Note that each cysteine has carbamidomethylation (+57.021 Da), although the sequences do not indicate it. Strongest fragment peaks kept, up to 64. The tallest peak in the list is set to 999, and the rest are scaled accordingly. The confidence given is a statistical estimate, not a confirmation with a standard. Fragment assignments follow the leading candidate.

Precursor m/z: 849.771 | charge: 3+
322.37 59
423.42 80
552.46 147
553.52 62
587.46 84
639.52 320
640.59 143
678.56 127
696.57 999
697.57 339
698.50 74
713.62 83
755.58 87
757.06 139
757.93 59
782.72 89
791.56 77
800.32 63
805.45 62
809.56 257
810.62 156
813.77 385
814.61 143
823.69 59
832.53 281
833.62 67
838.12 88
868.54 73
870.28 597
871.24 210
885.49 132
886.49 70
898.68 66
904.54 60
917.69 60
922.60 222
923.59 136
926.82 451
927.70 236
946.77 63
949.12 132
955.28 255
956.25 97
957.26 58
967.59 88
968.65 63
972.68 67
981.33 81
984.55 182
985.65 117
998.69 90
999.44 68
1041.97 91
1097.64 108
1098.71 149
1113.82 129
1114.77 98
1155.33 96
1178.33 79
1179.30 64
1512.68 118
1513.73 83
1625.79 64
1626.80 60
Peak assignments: 322.37 [y2 +FR], 423.42 [y3 +T], 552.46 [y4 +E], 639.52 [y5 +S], 696.57 [y6 +G], 809.56 [y7 +L], 922.60 [y8 +L], 782.72 [y15 2+], 981.33 [y19 2+], 587.46 [b6], 885.49 [b9 +ANL], 984.55 [b10 +V], 1097.64 [b11 +L], 1512.68 [b16], 757.06 [b16 2+], 1625.79 [b17 +I], 813.77 [b17 2+], 870.28 [b18 2+ +L], 926.82 [b19 2+ +L], 955.28 [b20 2+ +G], 998.69 [b21 2+ +S], 1113.82 [b23 2+ +ET], 678.56 [y6-H2O], 791.56 [y7-H2O], 904.54 [y8-H2O], 755.58 [b8-NH3], 868.54 [b9-NH3], 967.59 [b10-NH3], 917.69 [b19-H2O 2+], 1178.33 [b24-H2O 2+], 553.52 [y4 isotope], 640.59 [y5 isotope], 697.57 [y6 isotope], 810.62 [y7 isotope], 886.49 [b9 isotope], 923.59 [y8 isotope], 968.65 [b10-NH3 isotope], 985.65 [b10 isotope], 1513.73 [b16 isotope], 1626.80 [b17 isotope]
Proposed sequence: AEATDVANLVLDGADGILLGSETFR
Match confidence: firm, 99%
PTMs: none; Molecular formula: C110H179N29O40; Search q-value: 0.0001; Stretches of unproven order: A1-V6, A7-L9, D12-G16, F24-R25

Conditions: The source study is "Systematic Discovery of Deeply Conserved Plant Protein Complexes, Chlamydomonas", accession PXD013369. The sample analysed here came from Chlamydomonas reinhardtii. Sample conditions: run type: fraction series; material: whole cells; fraction: 50. Digestion protease: trypsin. Fragmentation = CID. Fragment tolerance: 0.5 m/z.